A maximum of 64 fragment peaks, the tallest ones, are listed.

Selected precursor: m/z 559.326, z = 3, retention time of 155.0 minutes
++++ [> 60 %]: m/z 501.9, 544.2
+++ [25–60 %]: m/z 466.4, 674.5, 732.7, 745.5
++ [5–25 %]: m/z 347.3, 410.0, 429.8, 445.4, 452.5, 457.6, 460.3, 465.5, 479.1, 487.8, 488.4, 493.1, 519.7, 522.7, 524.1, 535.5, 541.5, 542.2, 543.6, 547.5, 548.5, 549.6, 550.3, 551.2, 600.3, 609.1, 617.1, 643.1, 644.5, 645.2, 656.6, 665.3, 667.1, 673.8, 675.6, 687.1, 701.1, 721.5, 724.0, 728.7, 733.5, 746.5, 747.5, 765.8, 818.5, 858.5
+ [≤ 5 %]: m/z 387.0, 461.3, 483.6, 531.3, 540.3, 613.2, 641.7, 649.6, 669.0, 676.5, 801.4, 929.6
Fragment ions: 347.3: y3 +AEK | 460.3: y4 +L | 674.5: y6 +IT | 745.5: y7 +A | 858.5: y8 +L | 429.8: y8^2+ | 929.6: y9 +A | 465.5: y9^2+ | 535.5: b4 | 818.5: b7 +LVA | 410.0: b7^2+ | 466.4: b8^2+ +L | 501.9: b9^2+ +A | 609.1: b11^2+ +IT | 701.1: b13^2+ +LA | 656.6: b12-H2O^2+ or y6-H2O | 765.8: b14^2+ or y14-H2O^2+ | 461.3: y4 iso1 | 675.6: y6 iso1 | 746.5: y7 iso1
Peptide: QYKDLVALAITLAEK
Match probability: 99%
Lower-ranked matches: nothing close
Modifications: none | Chemical formula: C77H130N18O23 | Calculated mass: 1674.9556 Da | Bond coverage: 8 of 14 | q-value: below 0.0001 | Neutral mass: 1674.956 Da

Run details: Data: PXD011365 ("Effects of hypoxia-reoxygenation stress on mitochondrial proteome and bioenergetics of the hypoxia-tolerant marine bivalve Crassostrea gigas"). The sample was sourced from Magallana gigas. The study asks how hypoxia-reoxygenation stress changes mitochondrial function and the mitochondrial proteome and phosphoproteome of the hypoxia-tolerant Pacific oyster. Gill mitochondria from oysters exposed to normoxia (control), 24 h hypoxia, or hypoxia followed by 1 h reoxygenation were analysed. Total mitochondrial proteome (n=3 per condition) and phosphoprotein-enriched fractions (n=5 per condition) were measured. Experimental condition: material: gill mitochondria; extract: phosphoprotein-enriched mitochondrial proteins. Proteolysis was carried out with trypsin. MS/MS fragmentation: CID. The fragment scans are low resolution (about ±0.5 m/z).